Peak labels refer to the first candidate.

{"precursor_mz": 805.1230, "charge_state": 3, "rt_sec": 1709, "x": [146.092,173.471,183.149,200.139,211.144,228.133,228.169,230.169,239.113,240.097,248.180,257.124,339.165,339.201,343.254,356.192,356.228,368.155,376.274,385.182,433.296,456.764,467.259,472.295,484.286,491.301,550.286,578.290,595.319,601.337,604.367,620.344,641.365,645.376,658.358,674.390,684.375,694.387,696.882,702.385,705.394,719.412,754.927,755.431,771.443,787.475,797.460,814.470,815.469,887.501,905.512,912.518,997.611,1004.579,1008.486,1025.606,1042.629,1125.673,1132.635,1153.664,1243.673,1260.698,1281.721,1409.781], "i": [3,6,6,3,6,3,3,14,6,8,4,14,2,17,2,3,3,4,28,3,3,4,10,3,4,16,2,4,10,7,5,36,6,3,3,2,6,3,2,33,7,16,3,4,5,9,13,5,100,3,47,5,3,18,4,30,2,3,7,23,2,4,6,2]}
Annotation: [(376.27, "y1+"), (491.30, "y2+"), (620.34, "y3+"), (719.41, "y4+"), (905.51, "y6+"), (1004.58, "y7+"), (1132.64, "y8+"), (1260.70, "y9+"), (343.25, "b1+"), (472.30, "b2+"), (601.34, "b3+"), (702.39, "b4+"), (815.47, "b5+"), (912.52, "b6+"), (1025.61, "b7+"), (1153.66, "b8+"), (1281.72, "b9+"), (1409.78, "b10+"), (887.50, "y6-H2O+"), (1243.67, "y9-NH3+"), (684.38, "b4-H2O+"), (797.46, "b5-H2O+"), (674.39, "a4+"), (787.48, "a5+"), (997.61, "a7+"), (1125.67, "a8+"), (183.15, "LP-CO internal"), (200.14, "QV-CO internal"), (211.14, "LP internal"), (228.13, "QV internal"), (257.12, "QQ internal"), (339.20, "PLQ internal"), (356.19, "QQV internal"), (385.18, "QQQ internal"), (467.26, "PLQQ internal"), (595.32, "PLQQQ internal"), (694.39, "PLQQQV internal"), (230.17, "intact tag")]
Proposed sequence: [TMT6plex]-LEETLPLQQQVVSVEDK[TMT6plex]
Posterior probability: 99%
Elemental formula: C101[13C]8H183N23[15N]2O35
Theoretical neutral mass: 2412.3518 Da
Error: -1.9 ppm
Backbone bonds with an ion: 15 of 16
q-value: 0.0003
Protein match: Importin-95 (CTHT_0012280, G0S143)
Protein positions: 555-571
Protein's organism: Chaetomium thermophilum
Residues whose order the peaks leave open: V12-S13

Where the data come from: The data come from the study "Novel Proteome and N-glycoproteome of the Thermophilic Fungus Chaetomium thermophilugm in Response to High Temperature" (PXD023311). The analysed material came from Thermochaetoides thermophila. Conditions of this sample: strain: CGMCC 3.17990; material: mycelium; medium: CCM medium; time: 3 days growth; temperature: 30, 50 and 55 °C mixed in one TMT set; fraction: 12. The digestion used trypsin. Data were collected with HCD fragmentation on Q Exactive Plus.